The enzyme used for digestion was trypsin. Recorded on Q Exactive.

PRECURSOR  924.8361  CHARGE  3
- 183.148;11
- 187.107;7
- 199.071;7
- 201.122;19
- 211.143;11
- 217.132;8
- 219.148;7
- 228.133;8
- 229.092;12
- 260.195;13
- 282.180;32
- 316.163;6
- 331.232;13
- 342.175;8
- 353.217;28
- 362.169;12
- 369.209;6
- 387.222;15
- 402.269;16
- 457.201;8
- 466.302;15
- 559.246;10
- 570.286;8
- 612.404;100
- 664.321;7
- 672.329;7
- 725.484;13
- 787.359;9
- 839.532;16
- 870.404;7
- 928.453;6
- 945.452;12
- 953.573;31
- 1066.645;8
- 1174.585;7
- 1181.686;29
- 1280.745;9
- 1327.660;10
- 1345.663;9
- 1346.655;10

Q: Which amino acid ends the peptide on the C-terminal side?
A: Lysine (K)

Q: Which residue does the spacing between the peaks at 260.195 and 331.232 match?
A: The gap is 71.037, which matches alanine (A), residue mass 71.037.

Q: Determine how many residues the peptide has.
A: Length: 26 residues.

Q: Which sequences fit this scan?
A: ISVSPFANEIDTAFVDINNIPIAAIK
How sure: firm, 99%

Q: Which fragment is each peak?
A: 260.20: y2 | 331.23: y3 | 402.27: y4 | 612.40: y6 | 725.48: y7 | 839.53: y8 | 953.57: y9 | 1066.65: y10 | 1181.69: y11 | 1280.75: y12 | 201.12: b2 | 387.22: b4 | 945.45: b9 | 1345.66: b13 | 282.18: b3-H2O | 369.21: b4-H2O | 1327.66: b13-H2O | 183.15: internal IP-CO | 187.11: internal SV | 211.14: internal IP | 228.13: internal IN | 229.09: internal NN | 316.16: internal PFA | 342.18: internal INN | 353.22: internal PIAA | 362.17: internal FVD | 457.20: internal DINN | 466.30: internal PIAAI | 559.25: internal PFANE | 672.33: internal PFANEI | 1346.66: b13 iso1

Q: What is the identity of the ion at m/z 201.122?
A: Ion: b2. m/z: 201.122. Corresponds to the first 2 residues (IS), charge 1+.